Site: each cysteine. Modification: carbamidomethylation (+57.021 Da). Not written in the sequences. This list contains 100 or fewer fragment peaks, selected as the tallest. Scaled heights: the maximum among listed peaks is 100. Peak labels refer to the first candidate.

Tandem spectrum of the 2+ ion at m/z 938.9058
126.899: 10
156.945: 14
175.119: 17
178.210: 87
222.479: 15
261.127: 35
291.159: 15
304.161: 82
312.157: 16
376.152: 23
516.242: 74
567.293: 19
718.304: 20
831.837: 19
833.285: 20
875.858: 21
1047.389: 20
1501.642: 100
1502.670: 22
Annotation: 175.119 = y1 | 261.127 = b2 | 304.161 = y2 | 312.157 = b3-CH4SO | 376.152 = b3 | 516.242 = y4 | 1501.642 = y13
Leading candidate: M[Oxidation]LDPDDLQNTAMPDER
How sure: 90%
Modified residues: oxidation on M1
Mass error: -0.4 ppm
Intensity explained: 55%
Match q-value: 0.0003
Neutral mass: 1875.797 Da
Order not fixed by the main ion series: M1-L2, P4-M12, P13-D14

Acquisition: Organisms in this study: Spodoptera frugiperda and Trichoplusia ni. Recorded for this sample: strain: High Five; material: cells; extract: tryptic peptides, high pH reversed-phase prefractionated; method: MaxQuant Andromeda peak list, HCD FTMS. Proteins were proteolysed with trypsin. Multiply charged fragments may be listed at their singly charged m/z, since the data were charge-deconvoluted.